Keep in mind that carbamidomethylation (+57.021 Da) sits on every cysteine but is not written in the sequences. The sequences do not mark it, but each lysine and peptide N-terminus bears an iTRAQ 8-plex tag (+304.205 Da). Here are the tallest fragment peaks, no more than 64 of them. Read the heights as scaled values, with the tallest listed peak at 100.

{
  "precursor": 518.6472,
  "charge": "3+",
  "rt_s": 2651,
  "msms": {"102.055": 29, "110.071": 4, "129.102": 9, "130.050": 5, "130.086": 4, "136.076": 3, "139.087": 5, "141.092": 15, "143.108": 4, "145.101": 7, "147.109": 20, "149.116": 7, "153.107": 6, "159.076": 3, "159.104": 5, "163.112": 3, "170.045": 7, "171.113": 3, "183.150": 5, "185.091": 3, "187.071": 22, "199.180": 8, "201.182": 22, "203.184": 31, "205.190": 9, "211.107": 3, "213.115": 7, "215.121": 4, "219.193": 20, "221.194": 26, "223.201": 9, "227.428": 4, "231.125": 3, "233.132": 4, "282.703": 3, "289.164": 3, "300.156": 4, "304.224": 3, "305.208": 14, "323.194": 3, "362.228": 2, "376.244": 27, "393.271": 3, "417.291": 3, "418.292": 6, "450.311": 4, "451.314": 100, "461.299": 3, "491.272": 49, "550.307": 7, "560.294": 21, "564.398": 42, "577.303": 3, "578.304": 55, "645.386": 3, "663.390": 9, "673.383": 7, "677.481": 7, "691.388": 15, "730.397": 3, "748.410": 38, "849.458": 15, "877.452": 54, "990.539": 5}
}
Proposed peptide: ADSLGELIK
Assignment confidence: 99%
Other contenders: none
Modified residues: only the fixed ones
Molecular formula: C55[13C]14H120N16[15N]2O21
Precursor mass error: -5.7 ppm
Matched intensity: 65%
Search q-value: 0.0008
Stretches of unproven order: none
Peak identities:
451.31	y1
578.30	b3
877.45	b6
491.27	b2
564.40	y2
748.41	b5
102.06	E immonium
376.24	b1
187.07	internal GE
560.29	b3-H2O
691.39	b4
849.46	a6
305.21	tag ion
663.39	a4
673.38	b4-H2O
550.31	a3
677.48	y3
990.54	b7
300.16	internal LGE
282.70	y2^2
159.08	internal GE-CO
171.11	internal LG
730.40	b5-H2O

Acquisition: The specimen is from Capra hircus. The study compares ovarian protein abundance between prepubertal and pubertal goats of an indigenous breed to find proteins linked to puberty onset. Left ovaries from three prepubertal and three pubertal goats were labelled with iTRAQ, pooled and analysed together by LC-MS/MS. Digestion enzyme: trypsin. Instrument | Q Exactive HF.